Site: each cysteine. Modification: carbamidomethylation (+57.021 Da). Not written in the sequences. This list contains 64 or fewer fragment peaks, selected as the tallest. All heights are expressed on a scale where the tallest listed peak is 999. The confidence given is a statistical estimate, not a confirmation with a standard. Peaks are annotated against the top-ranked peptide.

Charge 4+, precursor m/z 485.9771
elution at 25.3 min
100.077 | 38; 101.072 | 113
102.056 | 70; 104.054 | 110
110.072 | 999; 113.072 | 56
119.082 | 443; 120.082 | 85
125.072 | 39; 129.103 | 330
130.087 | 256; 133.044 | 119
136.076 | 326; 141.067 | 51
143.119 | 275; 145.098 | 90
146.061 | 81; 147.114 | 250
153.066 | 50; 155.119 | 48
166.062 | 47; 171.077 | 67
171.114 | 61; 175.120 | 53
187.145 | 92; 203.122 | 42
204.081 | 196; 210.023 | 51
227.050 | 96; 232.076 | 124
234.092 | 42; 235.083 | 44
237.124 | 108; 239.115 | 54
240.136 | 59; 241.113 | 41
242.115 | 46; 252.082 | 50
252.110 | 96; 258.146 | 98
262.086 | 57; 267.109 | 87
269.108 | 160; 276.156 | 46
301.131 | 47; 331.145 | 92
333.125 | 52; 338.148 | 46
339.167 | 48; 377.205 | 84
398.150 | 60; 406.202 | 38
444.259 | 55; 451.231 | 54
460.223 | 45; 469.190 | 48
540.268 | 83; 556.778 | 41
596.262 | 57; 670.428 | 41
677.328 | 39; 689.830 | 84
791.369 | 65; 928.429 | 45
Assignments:
147.114: y_1+
276.156: y_2+
377.205: y_3+
540.268: y_4+
677.328: y_5+
339.167: y_5++
791.369: y_6+
928.429: y_7+
556.778: y_9++
689.830: y_11++
460.223: y_11+++
262.086: b_2+
333.125: b_3+
129.103: y_1-H2O+
130.087: y_1-NH3+
258.146: y_2-H2O+
234.092: a_2+
143.119: internal-AV-CO
171.114: internal-AV
204.081: internal-CA-CO
232.076: internal-CA
239.115: internal-HE-CO
241.113: internal-MH-CO
252.110: internal-HN
267.109: internal-HE
269.108: internal-MH
301.131: internal-HY
331.145: internal-CAV
338.148: internal-HEA
398.150: internal-MHE
451.231: internal-HEAL
469.190: internal-MHEA
102.056: immonium E
104.054: immonium M
110.072: immonium H
133.044: immonium C(cam)
136.076: immonium Y
Matches:
* TCAVMHEALHNHYTEK, 99%
Formula: C82H125N25O26S2 | Calculated mass: 1939.8669 Da | Share of listed intensity explained: 70% | Bonds covered: 11 of 15 | Precursor neutral mass: 1939.879 Da

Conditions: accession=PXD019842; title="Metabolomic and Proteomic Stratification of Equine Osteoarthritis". The sample derives from Equus caballus. Synovial fluid treated with hyaluronidase and filtered; native or ProteoMiner-depleted; trypsin (plus Lys-C for depleted) digestion; nanoLC Q Exactive, 60, 90 or 120 min gradients. The protease here was trypsin. The measurements were made on Q Exactive.